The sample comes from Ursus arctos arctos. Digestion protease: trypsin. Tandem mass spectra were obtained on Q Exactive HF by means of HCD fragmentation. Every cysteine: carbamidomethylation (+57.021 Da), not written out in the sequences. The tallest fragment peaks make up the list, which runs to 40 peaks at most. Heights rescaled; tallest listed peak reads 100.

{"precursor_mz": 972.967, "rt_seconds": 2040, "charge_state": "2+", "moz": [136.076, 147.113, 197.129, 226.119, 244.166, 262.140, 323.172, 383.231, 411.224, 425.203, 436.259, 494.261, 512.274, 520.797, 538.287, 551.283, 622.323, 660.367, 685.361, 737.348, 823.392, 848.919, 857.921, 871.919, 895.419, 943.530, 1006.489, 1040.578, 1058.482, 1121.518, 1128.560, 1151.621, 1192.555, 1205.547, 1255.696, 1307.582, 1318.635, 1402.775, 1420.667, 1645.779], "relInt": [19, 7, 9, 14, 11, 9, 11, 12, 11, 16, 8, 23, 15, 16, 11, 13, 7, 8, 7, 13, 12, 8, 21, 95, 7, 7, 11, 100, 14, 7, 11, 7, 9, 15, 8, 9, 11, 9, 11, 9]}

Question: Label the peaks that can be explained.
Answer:
136.08 imm. Y
147.11 y1
262.14 y2
323.17 internal PPQ
425.20 y3
436.26 internal PPQL
538.29 y4
551.28 internal PPQLD
622.32 internal PPQLDA
685.36 y5
823.39 y14²⁺
871.92 y15²⁺
1006.49 y8
1121.52 y9
1192.56 y10
1307.58 y11
1420.67 y12
1645.78 y14

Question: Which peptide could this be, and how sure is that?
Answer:
- TTPPQLDADGTYFLYS(fo)K - 90%

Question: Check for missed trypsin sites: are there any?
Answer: Zero missed sites.

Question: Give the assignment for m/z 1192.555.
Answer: m/z 1192.555, ion y10, the last 10 residues (ADGTYFLYSK), charge 1+.